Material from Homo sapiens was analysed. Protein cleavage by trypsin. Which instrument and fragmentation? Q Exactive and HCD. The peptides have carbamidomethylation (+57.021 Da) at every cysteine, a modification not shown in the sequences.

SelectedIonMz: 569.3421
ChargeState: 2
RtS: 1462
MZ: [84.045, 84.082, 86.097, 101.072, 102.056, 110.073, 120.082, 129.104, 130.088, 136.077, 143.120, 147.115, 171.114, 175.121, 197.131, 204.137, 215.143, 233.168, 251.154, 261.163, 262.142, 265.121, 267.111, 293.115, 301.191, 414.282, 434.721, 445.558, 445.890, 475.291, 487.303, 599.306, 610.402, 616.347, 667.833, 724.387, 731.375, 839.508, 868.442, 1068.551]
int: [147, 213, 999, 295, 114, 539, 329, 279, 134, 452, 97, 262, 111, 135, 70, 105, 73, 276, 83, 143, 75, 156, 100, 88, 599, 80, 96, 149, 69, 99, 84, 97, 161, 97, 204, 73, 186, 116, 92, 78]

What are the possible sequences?
LGQGTAPVLPGK (very high)

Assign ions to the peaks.
Q-17 immonium: 84.05
K-17 immonium: 84.08
L/I immonium: 86.10
Q immonium: 101.07
y1-18: 129.10
y1-17: 130.09
a2: 143.12
y1: 147.12
b2: 171.11
y2: 204.14
y3: 301.19
y6: 610.40
y9: 839.51

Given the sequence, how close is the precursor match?
The expected m/z is 569.3350, making the error +12.5 ppm.

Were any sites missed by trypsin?
No site was missed.